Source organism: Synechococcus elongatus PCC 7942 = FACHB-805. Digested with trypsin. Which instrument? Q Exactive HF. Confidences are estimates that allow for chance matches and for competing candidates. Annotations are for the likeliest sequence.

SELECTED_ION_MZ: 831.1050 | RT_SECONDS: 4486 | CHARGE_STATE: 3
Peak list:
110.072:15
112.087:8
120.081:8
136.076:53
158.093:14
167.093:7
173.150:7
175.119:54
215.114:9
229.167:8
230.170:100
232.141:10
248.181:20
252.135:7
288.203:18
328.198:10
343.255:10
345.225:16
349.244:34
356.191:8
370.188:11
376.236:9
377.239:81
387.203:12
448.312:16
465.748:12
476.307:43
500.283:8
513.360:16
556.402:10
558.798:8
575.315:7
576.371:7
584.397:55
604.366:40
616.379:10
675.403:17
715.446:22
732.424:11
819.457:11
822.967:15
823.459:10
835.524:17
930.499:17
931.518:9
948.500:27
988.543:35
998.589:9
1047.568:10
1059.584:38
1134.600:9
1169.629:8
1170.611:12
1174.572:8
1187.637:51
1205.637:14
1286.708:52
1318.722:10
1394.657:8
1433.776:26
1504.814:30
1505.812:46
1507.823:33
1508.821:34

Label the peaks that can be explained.
175.119 (y1) | 345.225 (y3) | 575.315 (y5) | 930.499 (y9) | 1174.572 (y11) | 1394.657 (y13) | 343.255 (b1) | 513.360 (b3) | 584.397 (b4) | 835.524 (b7) | 998.589 (b8) | 158.093 (y1-NH3) | 328.198 (y3-NH3) | 556.402 (a4) | 252.135 (int. PPG) | 356.191 (int. GGQL) | 112.087 (imm(R-NH3)) | 136.076 (imm(Y)) | 230.170 (whole tag)

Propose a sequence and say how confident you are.
(+229.16)-LIGAPPGYVGYDEGGQLTEAVR
Match confidence: very strong, 99%
Probable second peptide in the scan: (+229.16)-FVQAGSEVSALLGR (2+, m/z 831.97): 232.141 (y2) | 476.307 (b2) | 604.366 (b3) | 616.379 (y6) | 675.403 (b4) | 715.446 (y7) | 732.424 (b5) | 819.457 (b6) | 931.518 (y9) | 948.500 (b7) | 988.543 (y10) | 1047.568 (b8) | 1059.584 (y11) | 1134.600 (b9) | 1187.637 (y12) | 1205.637 (b10) | 1286.708 (y13) | 1318.722 (b11)